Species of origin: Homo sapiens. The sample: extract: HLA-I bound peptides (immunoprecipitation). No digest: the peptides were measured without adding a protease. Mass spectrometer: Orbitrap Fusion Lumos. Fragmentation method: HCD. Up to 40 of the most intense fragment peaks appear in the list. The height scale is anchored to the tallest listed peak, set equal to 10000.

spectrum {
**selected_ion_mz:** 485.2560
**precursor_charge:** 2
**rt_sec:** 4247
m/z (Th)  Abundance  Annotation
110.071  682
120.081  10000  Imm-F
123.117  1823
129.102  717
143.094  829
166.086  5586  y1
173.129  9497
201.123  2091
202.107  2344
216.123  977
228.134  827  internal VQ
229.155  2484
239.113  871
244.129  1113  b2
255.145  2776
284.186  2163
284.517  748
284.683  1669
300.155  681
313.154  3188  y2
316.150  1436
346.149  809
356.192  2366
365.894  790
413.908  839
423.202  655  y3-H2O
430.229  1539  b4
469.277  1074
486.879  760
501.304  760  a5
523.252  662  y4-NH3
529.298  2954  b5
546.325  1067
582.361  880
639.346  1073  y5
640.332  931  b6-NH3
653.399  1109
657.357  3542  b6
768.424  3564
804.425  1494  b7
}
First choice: KDSVVQFF
P(correct): 99%
Runners-up: none
PTMs: none | Elemental formula: C46H68N10O13 | Intensity explained: 43% | Bond coverage: 6 of 7 | Protein match: ADAMTS-like protein 3 (ADAMTSL3, P82987) | Location: 327-334 | Species: Homo sapiens | Measured neutral mass: 968.497 Da | Residues whose order the peaks leave open: K1-D2